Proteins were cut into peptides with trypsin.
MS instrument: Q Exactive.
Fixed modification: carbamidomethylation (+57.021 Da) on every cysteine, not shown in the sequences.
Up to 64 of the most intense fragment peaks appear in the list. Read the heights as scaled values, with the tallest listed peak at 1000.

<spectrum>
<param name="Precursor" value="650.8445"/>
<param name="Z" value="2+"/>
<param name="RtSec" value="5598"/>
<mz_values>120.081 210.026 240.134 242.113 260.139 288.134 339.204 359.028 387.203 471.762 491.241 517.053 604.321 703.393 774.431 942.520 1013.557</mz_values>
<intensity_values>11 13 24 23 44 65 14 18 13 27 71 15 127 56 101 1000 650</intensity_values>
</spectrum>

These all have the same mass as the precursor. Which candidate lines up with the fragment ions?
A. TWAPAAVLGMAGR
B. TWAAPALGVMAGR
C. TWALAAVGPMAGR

(A)
Totals of matched b and y ions: 8 for A, 6 for B and 4 for C.

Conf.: 99%
Peaks accounted for:
y5+	491.24
y6+	604.32
y7+	703.39
y8+	774.43
y10+	942.52
y10++	471.76
y11+	1013.56
b2+	288.13
a2+	260.14
internal-APA	240.13
internal-PAAV	339.20